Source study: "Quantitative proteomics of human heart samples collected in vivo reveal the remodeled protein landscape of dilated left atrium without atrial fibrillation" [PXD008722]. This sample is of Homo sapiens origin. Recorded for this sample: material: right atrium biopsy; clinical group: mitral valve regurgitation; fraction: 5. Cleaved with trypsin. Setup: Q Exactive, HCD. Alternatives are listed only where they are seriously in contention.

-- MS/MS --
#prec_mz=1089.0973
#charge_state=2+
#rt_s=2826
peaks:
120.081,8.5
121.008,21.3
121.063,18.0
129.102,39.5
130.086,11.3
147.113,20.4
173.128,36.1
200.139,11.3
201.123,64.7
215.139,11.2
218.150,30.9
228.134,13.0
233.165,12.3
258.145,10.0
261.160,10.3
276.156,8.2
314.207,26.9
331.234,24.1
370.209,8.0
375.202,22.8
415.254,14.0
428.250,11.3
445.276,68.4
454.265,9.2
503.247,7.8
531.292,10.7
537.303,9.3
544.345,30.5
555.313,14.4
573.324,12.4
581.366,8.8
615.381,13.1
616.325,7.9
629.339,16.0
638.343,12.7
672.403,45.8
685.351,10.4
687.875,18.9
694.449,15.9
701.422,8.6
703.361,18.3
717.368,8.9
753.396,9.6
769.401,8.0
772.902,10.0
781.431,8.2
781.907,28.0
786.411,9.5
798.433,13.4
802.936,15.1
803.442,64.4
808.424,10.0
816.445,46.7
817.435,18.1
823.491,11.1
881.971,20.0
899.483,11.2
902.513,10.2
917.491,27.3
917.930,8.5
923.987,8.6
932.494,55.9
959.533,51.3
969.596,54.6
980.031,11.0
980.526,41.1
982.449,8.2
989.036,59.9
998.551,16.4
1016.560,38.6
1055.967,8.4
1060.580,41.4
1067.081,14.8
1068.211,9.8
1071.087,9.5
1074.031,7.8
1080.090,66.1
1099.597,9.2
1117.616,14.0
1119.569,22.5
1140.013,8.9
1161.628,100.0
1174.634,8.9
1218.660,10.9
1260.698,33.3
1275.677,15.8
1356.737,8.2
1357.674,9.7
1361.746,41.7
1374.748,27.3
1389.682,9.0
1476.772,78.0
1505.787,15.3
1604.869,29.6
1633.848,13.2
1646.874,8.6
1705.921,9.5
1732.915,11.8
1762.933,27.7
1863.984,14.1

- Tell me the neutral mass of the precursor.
  With 1.00728 as the proton mass, (m/z − 1.00728) × 2 = 2176.180 Da.

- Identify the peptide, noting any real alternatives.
  - TVLTGTKDTVTTGVMGAVNLAK (prob. 0.99)

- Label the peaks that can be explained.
  129.102: y_1-H2O, 130.086: y_1-NH3, 147.113: y_1, 173.128: a_2, 200.139: y_2-H2O, 201.123: b_2, 215.139: internal LT, 218.150: y_2, 228.134: internal NL, 258.145: internal TGV, 314.207: b_3, 331.234: y_3, 415.254: b_4, 428.250: y_4-NH3, 445.276: y_4, 454.265: b_5-H2O, 544.345: y_5, 555.313: b_6-H2O, 573.324: b_6, 615.381: y_6, 629.339: b_13-H2O++, 638.343: b_13++, 672.403: y_7, 687.875: b_14++, 701.422: b_7, 753.396: b_15++, 772.902: b_16-H2O++, 781.907: b_16++, 786.411: y_8-NH3, 798.433: b_8-H2O, 802.936: y_16++, 803.442: y_8, 808.424: b_17-H2O++, 816.445: b_8, 881.971: y_18++, 899.483: b_9-H2O, 902.513: y_9, 917.491: b_9, 923.987: b_19++, 932.494: y_19++, 959.533: y_10, 980.031: y_20-H2O++, 980.526: b_20++, 989.036: y_20++, 998.551: b_10-H2O, 1016.560: b_10, 1060.580: y_11, 1080.090: precursor-H2O++, 1099.597: b_11-H2O, 1117.616: b_11, 1161.628: y_12, 1218.660: b_12, 1260.698: y_13, 1275.677: b_13, 1356.737: b_14-H2O, 1361.746: y_14, 1374.748: b_14, 1476.772: y_15, 1505.787: b_15, 1604.869: y_16, 1633.848: b_17, 1705.921: y_17, 1732.915: b_18, 1762.933: y_18, 1863.984: y_19

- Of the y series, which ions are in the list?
  y1, y2, y3, y4, y5, y6, y7, y8, y9, y10, y11, y12, y13, y14, y15, y16, y17, y18, y19 and y20.

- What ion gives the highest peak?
  m/z: 1161.628 | Ion: y_12 | Description: the last 12 residues (TTGVMGAVNLAK), charge 1+

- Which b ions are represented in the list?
  b2, b3, b4, b6, b7, b8, b9, b10, b11, b12, b13, b14, b15, b16, b17, b18, b19 and b20.